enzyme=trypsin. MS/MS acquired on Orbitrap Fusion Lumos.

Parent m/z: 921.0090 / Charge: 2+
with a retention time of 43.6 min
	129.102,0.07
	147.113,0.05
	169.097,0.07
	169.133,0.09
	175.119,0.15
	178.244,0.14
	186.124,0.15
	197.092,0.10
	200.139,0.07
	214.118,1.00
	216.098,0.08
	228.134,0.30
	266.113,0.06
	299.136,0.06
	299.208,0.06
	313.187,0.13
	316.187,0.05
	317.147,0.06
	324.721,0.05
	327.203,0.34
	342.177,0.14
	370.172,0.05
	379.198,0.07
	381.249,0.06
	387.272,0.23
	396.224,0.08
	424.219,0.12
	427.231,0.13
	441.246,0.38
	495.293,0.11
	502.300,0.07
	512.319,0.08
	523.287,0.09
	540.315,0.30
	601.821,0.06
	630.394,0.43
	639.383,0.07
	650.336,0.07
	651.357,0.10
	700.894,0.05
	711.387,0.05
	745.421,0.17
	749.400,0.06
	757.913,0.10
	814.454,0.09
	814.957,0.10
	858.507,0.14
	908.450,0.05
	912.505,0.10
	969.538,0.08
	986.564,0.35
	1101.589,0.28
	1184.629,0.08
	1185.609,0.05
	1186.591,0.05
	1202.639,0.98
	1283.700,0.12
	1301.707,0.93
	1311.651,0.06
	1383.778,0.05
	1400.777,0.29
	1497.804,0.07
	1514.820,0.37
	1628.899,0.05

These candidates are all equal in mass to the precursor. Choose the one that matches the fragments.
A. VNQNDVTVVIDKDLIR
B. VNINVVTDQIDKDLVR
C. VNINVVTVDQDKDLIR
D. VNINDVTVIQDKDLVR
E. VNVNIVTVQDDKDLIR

Answer: B

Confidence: 0.99
Marked peaks: 214.12 = b2 | 1202.64 = y10 | 1301.71 = y11 | 630.39 = y5 | 441.25 = b4 | 1514.82 = y13 | 986.56 = y8 | 327.20 = b3 | 228.13 = internal NI | 540.32 = b5 | 1400.78 = y12 | 1101.59 = y9 | 387.27 = y3 | 745.42 = y6 | 186.12 = a2 | 175.12 = y1 | 858.51 = y7 | 342.18 = internal NIN | 313.19 = internal NVV | 1283.70 = y11-H2O | 424.22 = b4-NH3 | 651.36 = y11++ | 814.96 = y14++ iso1 | 757.91 = y13++ | 912.51 = prec-NH3++ | 197.09 = b2-NH3 | 814.45 = y14++ | 523.29 = b5-NH3 | 512.32 = a5 | 969.54 = y8-NH3 | 1184.63 = y10-H2O | 1497.80 = y13-NH3 | 502.30 = y4 | 200.14 = internal NI-CO | 639.38 = b6 | 601.82 = y10++ | 299.21 = a3 | 749.40 = y13-NH3++ | 1185.61 = y10-NH3 | 700.89 = y12++